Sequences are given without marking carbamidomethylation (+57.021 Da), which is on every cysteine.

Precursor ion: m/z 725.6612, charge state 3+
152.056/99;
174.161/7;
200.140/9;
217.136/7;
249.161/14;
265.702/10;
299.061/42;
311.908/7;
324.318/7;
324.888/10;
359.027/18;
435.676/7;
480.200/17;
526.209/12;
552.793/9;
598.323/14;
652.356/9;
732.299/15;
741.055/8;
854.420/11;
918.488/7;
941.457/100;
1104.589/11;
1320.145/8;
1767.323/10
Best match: NLQM(ox)NDSCAAISTYLNSEK
Chance of being right: 0.60
Ion assignments: a_2 = 200.140, b_6 = 732.299, y_7 = 854.420, y_8 = 941.457

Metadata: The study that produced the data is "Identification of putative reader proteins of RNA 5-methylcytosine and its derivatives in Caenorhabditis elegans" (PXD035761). Sample species: Caenorhabditis elegans. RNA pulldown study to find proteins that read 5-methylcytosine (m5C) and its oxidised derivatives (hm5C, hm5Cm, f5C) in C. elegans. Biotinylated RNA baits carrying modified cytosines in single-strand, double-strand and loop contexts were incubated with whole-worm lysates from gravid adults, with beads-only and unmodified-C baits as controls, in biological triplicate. The proteins were cleaved with trypsin. Data acquired on Q Exactive. Charge deconvolution was applied to those fragments whose charge was readable.